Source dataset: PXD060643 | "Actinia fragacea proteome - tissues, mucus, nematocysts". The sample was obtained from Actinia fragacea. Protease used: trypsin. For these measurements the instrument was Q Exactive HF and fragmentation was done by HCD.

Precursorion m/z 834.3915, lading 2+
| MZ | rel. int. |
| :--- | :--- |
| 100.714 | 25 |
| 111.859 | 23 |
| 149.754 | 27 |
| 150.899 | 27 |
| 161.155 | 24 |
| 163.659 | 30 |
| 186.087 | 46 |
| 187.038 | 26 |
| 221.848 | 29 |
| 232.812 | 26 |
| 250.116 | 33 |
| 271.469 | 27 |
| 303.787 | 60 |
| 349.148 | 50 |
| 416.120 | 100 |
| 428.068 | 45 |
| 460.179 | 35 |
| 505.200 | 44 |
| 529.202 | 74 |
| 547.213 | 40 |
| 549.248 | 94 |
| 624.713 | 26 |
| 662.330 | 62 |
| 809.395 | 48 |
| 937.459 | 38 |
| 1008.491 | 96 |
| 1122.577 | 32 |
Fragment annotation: 549.248 [y5] | 662.330 [y6 +I] | 809.395 [y7 +F] | 937.459 [y8 +Q] | 1008.491 [y9 +A] | 460.179 [b4] | 547.213 [b5 +S] | 529.202 [b5-H2O] | 186.087 [internal-GQ] | 349.148 [internal-YGQ]
Peptide: [Gln->pyro-Glu]-QYGQSLAQFIADDTK
Chance of being right: 0.90
PTMs: cyclisation to pyroglutamate on the N-terminus; Precursor mass error: -9.2 ppm; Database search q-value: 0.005; Neutral mass: 1666.768 Da; Order taken from the database: Q1-Q4, A11-K15